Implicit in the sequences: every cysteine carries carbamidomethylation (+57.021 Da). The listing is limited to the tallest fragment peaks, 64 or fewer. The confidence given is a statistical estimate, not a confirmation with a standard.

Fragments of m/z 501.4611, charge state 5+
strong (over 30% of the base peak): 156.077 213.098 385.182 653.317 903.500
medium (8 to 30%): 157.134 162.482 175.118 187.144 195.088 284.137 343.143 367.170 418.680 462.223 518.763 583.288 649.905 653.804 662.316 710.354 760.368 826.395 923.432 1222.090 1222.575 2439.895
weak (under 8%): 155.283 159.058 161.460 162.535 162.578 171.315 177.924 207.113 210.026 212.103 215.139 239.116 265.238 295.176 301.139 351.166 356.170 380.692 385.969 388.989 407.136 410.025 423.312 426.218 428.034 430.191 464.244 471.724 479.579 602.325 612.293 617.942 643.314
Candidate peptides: {"ALSDHHVYLEGTLLKPNMVTAGH": 0.99}
Modifications: none
Precursor error: +0.1 ppm
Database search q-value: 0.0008
Measured neutral mass: 2502.269 Da
Specificity: one end was not made by the enzyme
Residues whose order the peaks leave open: A1-V7, L14-K15, P16-V19
Peak labels: 385.182 y4; 213.098 y2; 156.077 y1; 653.317 b12-H2O²⁺; 157.134 a2; 923.432 b8; 462.223 b8²⁺; 195.088 y2-H2O; 1222.575 b11; 662.316 b12²⁺; 518.763 b9²⁺; 760.368 b7; 284.137 y3; 583.288 b10²⁺; 367.170 y4-H2O; 187.144 int(TL-CO); 826.395 y8; 343.143 int(PNM); 212.103 int(PN); 215.139 int(TL); 380.692 b7²⁺; 356.170 y7-H2O²⁺; 479.579 b13³⁺

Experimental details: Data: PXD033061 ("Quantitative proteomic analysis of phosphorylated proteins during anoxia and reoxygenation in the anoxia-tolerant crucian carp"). Organism: Carassius carassius. Conditions of this sample: material: brain; extract: phosphopeptides (TiO2 enrichment). Peptides were produced with trypsin as the protease. The instrument used was Q Exactive.